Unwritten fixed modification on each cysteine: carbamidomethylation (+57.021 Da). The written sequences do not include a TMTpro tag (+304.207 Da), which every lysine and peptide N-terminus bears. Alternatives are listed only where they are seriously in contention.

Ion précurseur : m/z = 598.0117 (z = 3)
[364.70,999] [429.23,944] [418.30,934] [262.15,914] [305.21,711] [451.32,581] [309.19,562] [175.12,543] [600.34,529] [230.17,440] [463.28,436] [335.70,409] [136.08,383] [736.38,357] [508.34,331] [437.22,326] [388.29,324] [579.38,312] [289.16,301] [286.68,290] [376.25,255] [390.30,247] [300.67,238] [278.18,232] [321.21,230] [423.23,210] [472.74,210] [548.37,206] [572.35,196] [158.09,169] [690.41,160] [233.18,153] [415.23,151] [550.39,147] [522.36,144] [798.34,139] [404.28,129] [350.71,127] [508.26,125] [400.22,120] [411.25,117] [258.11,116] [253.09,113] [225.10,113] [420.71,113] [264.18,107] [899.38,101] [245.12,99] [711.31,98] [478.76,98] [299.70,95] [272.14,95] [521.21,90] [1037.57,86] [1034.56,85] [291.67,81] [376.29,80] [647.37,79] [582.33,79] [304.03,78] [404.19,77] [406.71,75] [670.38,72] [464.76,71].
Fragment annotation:
- 305.21: whole tag
- 437.22: b5++
- 451.32: y1
- 472.74: b6++
- 508.26: b7++
- 522.36: y2
- 736.38: b4
Peptide matches:
1) STQDHAAAAIAK (favoured, 75%)
2) anything else (outside chance, 25%)

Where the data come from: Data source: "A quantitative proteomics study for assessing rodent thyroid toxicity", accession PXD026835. Origin (species): Rattus norvegicus. Enzymatic digestion was performed using trypsin. Instrument and fragmentation method: Q Exactive HF, HCD.